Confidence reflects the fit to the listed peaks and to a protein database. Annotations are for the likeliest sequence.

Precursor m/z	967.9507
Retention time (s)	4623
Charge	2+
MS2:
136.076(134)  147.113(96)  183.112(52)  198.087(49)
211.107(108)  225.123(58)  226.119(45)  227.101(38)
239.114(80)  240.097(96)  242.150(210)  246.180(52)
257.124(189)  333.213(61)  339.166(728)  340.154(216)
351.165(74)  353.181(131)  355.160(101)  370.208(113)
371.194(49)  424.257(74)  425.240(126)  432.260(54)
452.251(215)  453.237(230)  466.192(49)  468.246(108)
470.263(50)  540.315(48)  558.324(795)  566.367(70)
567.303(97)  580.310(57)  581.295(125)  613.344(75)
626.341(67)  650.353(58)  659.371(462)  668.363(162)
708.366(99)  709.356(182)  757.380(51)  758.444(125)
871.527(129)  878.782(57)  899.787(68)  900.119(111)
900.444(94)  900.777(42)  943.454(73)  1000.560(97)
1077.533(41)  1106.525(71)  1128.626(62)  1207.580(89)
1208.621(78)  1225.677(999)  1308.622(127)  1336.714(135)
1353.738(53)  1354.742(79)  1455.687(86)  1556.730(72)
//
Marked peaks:
147.113: y1
246.180: y2
432.260: y3
626.341: y4
757.380: y5
943.454: y6
1106.525: y7
1207.580: y8
1308.622: y9
1455.687: y10
1556.730: y11
198.087: b3-H2O
136.076: imm(Y)
ID: ASGYTFTTYWMH(+57.02)WVK, probability 0.40; else another sequence or form, probability 0.60

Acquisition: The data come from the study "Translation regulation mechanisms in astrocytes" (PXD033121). Sample origin: Mus musculus. The enzyme used for digestion was trypsin. Instrument = Q Exactive HF; fragmentation = HCD.